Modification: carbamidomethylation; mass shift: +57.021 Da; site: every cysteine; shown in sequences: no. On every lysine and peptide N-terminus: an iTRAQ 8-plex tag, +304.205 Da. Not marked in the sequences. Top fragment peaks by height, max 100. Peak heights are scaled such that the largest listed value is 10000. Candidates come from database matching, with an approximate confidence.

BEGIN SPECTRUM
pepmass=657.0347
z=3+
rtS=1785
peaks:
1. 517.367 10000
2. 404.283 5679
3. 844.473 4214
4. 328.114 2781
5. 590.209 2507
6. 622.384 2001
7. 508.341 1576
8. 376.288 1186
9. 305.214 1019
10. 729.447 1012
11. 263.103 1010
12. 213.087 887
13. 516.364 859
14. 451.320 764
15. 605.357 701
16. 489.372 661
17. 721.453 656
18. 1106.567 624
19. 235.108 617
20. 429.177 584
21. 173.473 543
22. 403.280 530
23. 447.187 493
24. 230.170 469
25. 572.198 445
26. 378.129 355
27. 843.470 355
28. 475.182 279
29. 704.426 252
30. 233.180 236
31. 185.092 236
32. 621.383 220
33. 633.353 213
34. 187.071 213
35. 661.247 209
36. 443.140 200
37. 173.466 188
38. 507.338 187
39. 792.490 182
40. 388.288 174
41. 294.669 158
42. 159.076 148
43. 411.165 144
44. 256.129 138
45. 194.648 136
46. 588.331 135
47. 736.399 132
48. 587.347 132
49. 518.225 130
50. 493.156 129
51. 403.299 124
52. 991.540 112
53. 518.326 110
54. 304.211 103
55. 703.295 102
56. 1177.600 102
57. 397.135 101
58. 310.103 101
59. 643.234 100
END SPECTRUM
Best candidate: VIPDDFDAAVNGK (99%)
PTMs: only the fixed ones | Monoisotopic mass: 1968.0778 Da | Mass error: +2.3 ppm | Cleavages seen: 11 of 12 | Species: Saccharomyces cerevisiae
Peak identities:
451.32  y1
508.34  y2
622.38  y3
721.45  y4
792.49  y5
404.28  b1
517.37  b2
729.45  b4
844.47  b5
991.54  b6
1106.57  b7
1177.60  b8
605.36  y3-NH3
704.43  y4-NH3
376.29  a1
489.37  a2
159.08  DA-CO internal
185.09  PD-CO internal
187.07  DA internal
213.09  PD internal
235.11  DF-CO internal
263.10  DF internal
328.11  PDD internal
378.13  DDF internal
475.18  PDDF internal
493.16  DDFD internal
590.21  PDDFD internal
661.25  PDDFDA internal
305.21  intact tag

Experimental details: Material from Saccharomyces cerevisiae was analysed. The study presents a quality control platform for isobaric-tag (TMTpro) quantification built on a Triple Knock-Out yeast digest standard, in which knockout channels reveal ratio compression from ion interference. Labelled standard digests are acquired with different acquisition methods to compare interference and instrument performance. Protease for the digest: trypsin. Ion dissociation was performed by HCD.